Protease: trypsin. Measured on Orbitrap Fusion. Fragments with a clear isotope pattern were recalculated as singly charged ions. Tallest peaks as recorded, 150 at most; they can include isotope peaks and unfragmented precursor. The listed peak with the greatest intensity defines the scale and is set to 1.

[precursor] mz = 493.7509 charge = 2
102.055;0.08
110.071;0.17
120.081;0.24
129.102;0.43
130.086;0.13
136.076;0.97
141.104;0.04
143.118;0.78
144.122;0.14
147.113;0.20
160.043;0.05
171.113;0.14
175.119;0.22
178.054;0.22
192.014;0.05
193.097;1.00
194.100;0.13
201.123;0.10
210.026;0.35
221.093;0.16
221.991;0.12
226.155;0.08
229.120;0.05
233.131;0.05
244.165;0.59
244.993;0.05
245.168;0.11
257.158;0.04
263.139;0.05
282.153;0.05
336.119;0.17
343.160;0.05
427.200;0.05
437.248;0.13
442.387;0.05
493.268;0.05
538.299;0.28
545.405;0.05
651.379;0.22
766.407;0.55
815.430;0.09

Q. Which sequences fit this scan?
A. GYDLTYVR
Confidence: very high, 99%

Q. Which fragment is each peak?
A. 136.076 imm Y, 175.119 y(1), 193.097 a(2), 194.100 a(2) iso1, 201.123 internal-DL-CO, 221.093 b(2), 229.120 internal-DL, 257.158 y(2)-NH3, 263.139 internal-YV, 336.119 b(3), 437.248 y(3), 538.299 y(4), 651.379 y(5), 766.407 y(6)

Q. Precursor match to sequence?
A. Compared with the calculated m/z (493.7507), the error amounts to +0.4 ppm.

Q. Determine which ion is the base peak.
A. Ion: a(2). m/z: 193.097. Corresponds to the first 2 residues (GY), charge 1+, minus CO.

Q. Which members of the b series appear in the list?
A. b2 and b3.